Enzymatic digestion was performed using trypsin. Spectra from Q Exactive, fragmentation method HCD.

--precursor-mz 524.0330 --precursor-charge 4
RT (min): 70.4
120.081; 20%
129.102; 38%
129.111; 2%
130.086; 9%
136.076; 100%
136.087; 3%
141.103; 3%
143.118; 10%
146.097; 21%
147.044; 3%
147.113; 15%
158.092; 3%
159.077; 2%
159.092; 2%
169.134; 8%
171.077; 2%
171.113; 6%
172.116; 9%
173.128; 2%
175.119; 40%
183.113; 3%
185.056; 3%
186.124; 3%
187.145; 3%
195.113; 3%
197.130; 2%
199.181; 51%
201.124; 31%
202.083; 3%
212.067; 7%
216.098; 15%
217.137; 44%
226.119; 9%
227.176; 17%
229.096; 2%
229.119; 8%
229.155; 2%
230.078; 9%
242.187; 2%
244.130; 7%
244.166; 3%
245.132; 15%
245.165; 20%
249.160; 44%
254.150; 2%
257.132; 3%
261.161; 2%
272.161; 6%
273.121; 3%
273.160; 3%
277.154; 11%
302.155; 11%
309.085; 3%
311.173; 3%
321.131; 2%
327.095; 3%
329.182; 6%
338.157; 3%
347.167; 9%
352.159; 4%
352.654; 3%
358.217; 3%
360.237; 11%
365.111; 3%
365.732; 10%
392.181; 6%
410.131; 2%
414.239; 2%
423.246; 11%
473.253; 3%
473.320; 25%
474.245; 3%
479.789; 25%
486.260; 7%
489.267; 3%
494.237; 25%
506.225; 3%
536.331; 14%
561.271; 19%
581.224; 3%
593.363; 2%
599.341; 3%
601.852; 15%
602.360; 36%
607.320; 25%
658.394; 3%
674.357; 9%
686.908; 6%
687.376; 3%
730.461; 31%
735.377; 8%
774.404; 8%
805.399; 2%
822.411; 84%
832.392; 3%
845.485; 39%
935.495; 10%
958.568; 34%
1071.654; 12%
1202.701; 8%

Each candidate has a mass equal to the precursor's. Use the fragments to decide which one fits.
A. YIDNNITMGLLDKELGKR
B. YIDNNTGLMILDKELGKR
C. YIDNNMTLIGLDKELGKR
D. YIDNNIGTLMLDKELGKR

Option B. The b and y ion matches total 15 for A, 19 for B, 13 for C and 15 for D.

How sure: 99%
What each peak is:
136.076: imm Y
249.160: a2
217.137: internal LM-CO
175.119: y1
845.485: y7
602.360: y5
958.568: y8
201.124: internal ID-CO
730.461: y6
473.320: y4
479.789: y8²⁺
216.098: internal NT
245.132: internal LM
601.852: y10²⁺
536.331: y9²⁺
1071.654: y9
277.154: b2
302.155: internal GLM
423.246: y7²⁺
360.237: y3
143.118: internal GL-CO
365.732: y6²⁺
230.078: internal DN
229.119: internal ID
1202.701: y10
244.130: internal DK
486.260: internal LDKE
392.181: b3
686.908: y12²⁺
272.161: internal TGL
171.113: internal GL
273.121: internal NTG
658.394: y11²⁺
202.083: internal DN-CO
186.124: internal GK
158.092: y1-NH3
506.225: b4
358.217: internal LMI
159.077: internal TG
414.239: y7-H2O²⁺
254.150: internal TGL-H2O
Apparently also in the isolation window: LLSQLFGDR, charge 2, m/z 524.79; its peaks: b2 227.176, y3 347.167, y4 494.237, y5 607.320, y6 735.377, y7 822.411, y8 935.495